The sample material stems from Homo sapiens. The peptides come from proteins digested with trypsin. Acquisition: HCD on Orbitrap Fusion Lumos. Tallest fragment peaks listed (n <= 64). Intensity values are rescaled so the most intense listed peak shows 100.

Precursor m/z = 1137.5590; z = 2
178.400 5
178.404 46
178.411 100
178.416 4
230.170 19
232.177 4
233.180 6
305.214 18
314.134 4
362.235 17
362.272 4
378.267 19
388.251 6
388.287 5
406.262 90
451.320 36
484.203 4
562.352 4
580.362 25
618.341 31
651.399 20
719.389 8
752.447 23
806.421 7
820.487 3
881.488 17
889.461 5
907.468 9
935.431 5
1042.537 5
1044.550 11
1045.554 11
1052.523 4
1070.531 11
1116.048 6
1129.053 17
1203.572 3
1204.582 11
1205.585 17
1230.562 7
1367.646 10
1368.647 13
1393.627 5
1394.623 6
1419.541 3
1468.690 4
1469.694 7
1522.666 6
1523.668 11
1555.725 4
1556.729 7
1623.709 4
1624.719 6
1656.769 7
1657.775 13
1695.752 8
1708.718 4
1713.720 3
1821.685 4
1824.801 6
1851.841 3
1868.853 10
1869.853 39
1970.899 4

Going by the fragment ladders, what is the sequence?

A neutral mass of 2273.103 Da follows from the precursor at m/z 1137.5590 with charge 2+.

We read the y series from the C-terminus, starting from water plus a proton (19.018):
y1 451.320: +432.302 = K(+304.21)
y2 580.362: +129.042 = E
y3 651.399: +71.037 = A
y4 752.447: +101.048 = T
y5 881.488: +129.041 = E
y6 1044.550: +163.062 = Y
y7 1204.582: +160.032 = C(+57.02)
y8 1367.646: +163.064 = Y
y9 1468.690: +101.044 = T
y10 1555.725: +87.035 = S
y11 1656.769: +101.044 = T
y13 1868.853: +212.084 = a gap consistent with D + P
Subtracting the last y ion from MH+: 405.26 = T with the terminal +304.21

Reading the b ions from the N-terminus, with a proton (1.007) as the start:
b1 406.262: +405.255 = T with the terminal +304.21
b3 618.341: +212.079 = a gap consistent with D + P
b4 719.389: +101.048 = T
b5 806.421: +87.032 = S
b6 907.468: +101.047 = T
b7 1070.531: +163.063 = Y
b8 1230.562: +160.031 = C(+57.02)
b9 1393.627: +163.065 = Y
b10 1522.666: +129.039 = E
b11 1623.709: +101.043 = T
MH+ - H2O - last b ion: 632.39 = an unresolved gap

That gives [+304.2071]-T[gap 212.079]TSTYC[+57.0215]YETAEK[+304.2071]; these steps do not settle the rest.

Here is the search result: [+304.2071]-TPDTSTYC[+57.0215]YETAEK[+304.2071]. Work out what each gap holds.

PD accounts for the 212.079 gap (calc. 212.080).
Its calculated mass is 2273.102 Da, and the precursor gives 2273.103.

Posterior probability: 0.99
Ions assigned: 406.262 is b1, 451.320 is y1, 618.341 is b3, 580.362 is y2, 752.447 is y4, 651.399 is y3, 378.267 is a1, 305.214 is cleaved tag, 1129.053 is p-NH3(2+), 881.488 is y5, 1657.775 is y11 M+1, 1368.647 is y8 M+1, 1070.531 is b7, 1045.554 is y6 M+1, 1204.582 is y7, 1044.550 is y6, 1523.668 is b10 M+1, 1367.646 is y8, 1868.853 is y13, 907.468 is b6, 719.389 is b4, 1556.729 is y10 M+1, 1656.769 is y11, 1230.562 is b8, 1469.694 is y9 M+1, 806.421 is b5, 1624.719 is b11 M+1, 1522.666 is b10, 1394.623 is b9 M+1, 1042.537 is a7, 889.461 is b6-H2O, 1393.627 is b9, 1468.690 is y9, 1052.523 is b7-H2O, 1555.725 is y10, 562.352 is y2-H2O, 1623.709 is b11, 314.134 is internal PDT, 1851.841 is y13-NH3